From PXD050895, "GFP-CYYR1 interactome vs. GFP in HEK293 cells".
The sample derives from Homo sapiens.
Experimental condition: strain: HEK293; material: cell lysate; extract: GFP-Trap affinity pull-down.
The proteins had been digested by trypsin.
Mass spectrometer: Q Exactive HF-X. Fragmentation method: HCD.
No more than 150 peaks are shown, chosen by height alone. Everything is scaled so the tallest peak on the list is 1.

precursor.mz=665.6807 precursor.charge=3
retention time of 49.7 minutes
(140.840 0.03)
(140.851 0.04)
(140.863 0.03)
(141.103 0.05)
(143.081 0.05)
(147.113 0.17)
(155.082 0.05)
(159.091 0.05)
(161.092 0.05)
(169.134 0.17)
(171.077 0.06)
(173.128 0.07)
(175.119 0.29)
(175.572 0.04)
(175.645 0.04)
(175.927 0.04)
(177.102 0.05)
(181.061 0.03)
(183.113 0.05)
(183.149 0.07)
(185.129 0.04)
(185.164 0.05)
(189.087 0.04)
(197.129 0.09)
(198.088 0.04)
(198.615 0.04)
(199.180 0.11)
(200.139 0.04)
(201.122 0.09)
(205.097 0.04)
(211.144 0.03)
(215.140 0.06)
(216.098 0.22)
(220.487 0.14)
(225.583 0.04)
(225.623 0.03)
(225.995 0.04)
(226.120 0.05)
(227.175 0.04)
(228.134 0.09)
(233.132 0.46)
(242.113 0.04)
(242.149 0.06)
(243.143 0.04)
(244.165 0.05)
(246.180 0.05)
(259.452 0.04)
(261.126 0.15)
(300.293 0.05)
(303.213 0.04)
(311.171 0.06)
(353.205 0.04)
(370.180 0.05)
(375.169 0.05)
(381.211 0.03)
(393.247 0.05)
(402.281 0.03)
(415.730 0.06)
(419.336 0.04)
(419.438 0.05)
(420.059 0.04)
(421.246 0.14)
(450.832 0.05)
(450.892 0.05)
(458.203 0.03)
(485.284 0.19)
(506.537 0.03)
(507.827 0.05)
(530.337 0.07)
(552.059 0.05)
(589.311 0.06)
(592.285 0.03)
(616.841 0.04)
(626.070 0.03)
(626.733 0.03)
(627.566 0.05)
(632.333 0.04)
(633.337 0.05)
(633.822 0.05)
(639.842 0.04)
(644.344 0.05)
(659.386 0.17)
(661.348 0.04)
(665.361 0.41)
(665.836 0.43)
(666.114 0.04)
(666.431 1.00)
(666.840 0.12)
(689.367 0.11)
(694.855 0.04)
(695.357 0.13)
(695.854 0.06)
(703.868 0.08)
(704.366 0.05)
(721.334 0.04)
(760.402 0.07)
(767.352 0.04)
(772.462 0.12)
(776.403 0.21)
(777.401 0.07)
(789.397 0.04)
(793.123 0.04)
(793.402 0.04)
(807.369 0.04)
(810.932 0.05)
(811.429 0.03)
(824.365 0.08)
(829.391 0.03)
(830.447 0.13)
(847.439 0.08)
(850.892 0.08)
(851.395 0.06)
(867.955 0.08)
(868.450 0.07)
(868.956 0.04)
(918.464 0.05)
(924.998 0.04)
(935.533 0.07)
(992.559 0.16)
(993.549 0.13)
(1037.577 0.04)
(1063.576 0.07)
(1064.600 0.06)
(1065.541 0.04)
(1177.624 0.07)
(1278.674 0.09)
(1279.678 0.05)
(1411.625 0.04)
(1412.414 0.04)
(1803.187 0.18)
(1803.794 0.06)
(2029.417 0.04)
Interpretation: M(+15.99)LNTLQTNAGYLEQVKR [high, 99%]
Modified residues: oxidation on M1
Molecular formula: C85H143N25O28S
Theoretical neutral mass: 1994.0255 Da
Error: -2.6 ppm
Matched intensity: 27%
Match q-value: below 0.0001
Organism: Homo sapiens
Observed mass: 1994.020 Da
Order not fixed by the main ion series: M1-L2
Marked peaks: 175.119 y1, 303.213 y2, 402.281 y3, 530.337 y4, 659.386 y5, 772.462 y6, 935.533 y7, 992.559 y8, 1063.576 y9, 1177.624 y10, 1278.674 y11, 639.842 y11 2+, 703.868 y12 2+, 760.402 y13 2+, 810.932 y14 2+, 867.955 y15 2+, 261.126 b2, 375.169 b3, 589.311 b5, 694.855 y12-H2O 2+, 695.357 y12-NH3 2+, 197.129 b2-CH4SO, 311.171 b3-CH4SO, 458.203 b4-H2O, 868.450 b8-CH4SO, 233.132 a2, 644.344 parent-CH4SO 3+, 695.854 y12-NH3 2+ 13C, 704.366 y12 2+ 13C, 811.429 y14 2+ 13C, 1279.678 y11 13C